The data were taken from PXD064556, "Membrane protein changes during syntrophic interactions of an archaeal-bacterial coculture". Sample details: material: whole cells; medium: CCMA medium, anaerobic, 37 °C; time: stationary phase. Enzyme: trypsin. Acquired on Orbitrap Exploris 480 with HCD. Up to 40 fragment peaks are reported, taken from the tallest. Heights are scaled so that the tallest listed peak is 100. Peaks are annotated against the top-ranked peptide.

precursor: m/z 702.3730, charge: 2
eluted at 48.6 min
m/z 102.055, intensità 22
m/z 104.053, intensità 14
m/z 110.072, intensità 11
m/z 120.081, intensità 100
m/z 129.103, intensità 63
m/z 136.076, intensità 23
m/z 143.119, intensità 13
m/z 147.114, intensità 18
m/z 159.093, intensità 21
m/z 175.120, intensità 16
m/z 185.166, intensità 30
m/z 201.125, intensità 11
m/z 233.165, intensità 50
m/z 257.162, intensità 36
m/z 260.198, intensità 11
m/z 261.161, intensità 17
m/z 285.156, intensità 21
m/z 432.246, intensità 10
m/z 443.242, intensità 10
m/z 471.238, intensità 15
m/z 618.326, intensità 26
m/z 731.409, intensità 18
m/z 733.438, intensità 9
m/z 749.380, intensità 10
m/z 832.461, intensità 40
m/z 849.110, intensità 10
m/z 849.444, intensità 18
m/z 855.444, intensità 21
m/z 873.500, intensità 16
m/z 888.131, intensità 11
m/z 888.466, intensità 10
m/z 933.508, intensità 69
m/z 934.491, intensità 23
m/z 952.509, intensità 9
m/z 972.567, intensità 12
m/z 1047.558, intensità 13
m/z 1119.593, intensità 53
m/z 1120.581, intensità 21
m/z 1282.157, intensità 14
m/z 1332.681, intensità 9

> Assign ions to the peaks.
y8+ (933.508) | y1-H2O+ (129.103) | y9+ (1119.593) | y7+ (832.461) | a4+ (257.162) | y5+ (618.326) | imm(W) (159.093) | b4+ (285.156) | y6+ (731.409) | y1+ (147.114) | b5+ (471.238) | a5+ (443.242) | y4+ (432.246)

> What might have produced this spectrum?
GGGLWTTIWDAVK
How sure: near certain
Other contenders: none close

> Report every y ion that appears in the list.
y1, y4, y5, y6, y7, y8 and y9.